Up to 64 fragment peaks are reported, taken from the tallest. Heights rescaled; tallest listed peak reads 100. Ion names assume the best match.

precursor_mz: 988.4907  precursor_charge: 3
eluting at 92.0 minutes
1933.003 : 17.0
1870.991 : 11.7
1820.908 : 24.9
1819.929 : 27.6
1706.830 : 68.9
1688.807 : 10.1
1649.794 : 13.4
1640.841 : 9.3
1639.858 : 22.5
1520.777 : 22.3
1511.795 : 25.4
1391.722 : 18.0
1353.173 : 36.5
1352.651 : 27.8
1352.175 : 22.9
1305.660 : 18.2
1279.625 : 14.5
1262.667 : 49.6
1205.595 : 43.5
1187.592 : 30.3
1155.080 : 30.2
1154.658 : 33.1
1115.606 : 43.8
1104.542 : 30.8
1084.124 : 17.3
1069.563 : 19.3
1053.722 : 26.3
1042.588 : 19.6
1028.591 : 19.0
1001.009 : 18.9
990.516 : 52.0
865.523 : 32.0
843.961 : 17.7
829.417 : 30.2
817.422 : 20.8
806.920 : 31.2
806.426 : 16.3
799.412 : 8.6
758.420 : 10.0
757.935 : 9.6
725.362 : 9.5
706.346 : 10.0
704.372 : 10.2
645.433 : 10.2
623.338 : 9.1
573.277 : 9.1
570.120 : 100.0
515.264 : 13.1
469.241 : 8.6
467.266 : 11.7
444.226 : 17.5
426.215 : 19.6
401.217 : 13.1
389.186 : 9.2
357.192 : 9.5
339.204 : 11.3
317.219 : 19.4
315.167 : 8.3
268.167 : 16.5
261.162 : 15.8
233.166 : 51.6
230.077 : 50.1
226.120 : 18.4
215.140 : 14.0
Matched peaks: y5 (623.338) | y7 (817.422) | y11 (1279.625) | y17^2+ (1001.009) | y24^2+ (1352.175) | b2 (261.162) | b6 (706.346) | b7^2+ (389.186) | b24^2+ (1352.651) | y7-H2O (799.412) | b22-H2O^2+ (1205.595) | a2 (233.166)
Leading candidate: FISDKDASVVGFFRDLFSDGHSEFLK, high, 90%
PTMs: none; Molecular formula: C137H199N33O41; Precursor mass error: +0.0 ppm; Share of listed intensity explained: 17%; Bonds covered: 8 of 25; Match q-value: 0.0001; Measured neutral mass: 2962.450 Da

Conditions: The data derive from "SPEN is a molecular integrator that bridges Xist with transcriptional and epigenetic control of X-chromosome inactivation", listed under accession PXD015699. Sample: Mus musculus. Conditions of this sample: material: nuclear extract; extract: GFP-trap immunoprecipitate. Enzymatic digestion was performed using trypsin. Peptides were fragmented with HCD and the spectra were recorded on Q Exactive HF-X.